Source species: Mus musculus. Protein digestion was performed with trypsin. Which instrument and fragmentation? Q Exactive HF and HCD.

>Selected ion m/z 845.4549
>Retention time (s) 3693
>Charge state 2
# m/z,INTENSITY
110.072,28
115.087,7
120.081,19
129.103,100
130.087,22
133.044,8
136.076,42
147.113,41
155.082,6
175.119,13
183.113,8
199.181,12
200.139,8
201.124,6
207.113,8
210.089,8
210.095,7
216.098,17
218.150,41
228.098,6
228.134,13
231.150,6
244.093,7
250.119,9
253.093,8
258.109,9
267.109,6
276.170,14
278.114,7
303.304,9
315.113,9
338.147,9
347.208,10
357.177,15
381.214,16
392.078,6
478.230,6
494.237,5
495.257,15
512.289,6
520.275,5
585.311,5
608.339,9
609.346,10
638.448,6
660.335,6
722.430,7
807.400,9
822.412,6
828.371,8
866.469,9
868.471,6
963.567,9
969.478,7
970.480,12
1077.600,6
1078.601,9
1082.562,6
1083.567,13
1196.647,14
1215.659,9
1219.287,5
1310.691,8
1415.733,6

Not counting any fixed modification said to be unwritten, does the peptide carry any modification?
Negative.

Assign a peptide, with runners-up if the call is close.
FKAEHDQLLLNYAK
Confidence in the match: 99%

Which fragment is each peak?
y1-H2O 129.103; imm(Y) 136.076; y1 147.113; y2 218.150; imm(H) 110.072; y1-NH3 130.087; imm(F) 120.081; y3 381.214; internal DQL 357.177; y4 495.257; b2 276.170; y10-H2O 1196.647; b3 347.208; y5 608.339; internal AEH 338.147; y2-H2O 200.139; b8 969.478; y9 1077.600; y2-NH3 201.124; y4-NH3 478.230; b9 1082.562; internal HDQL 494.237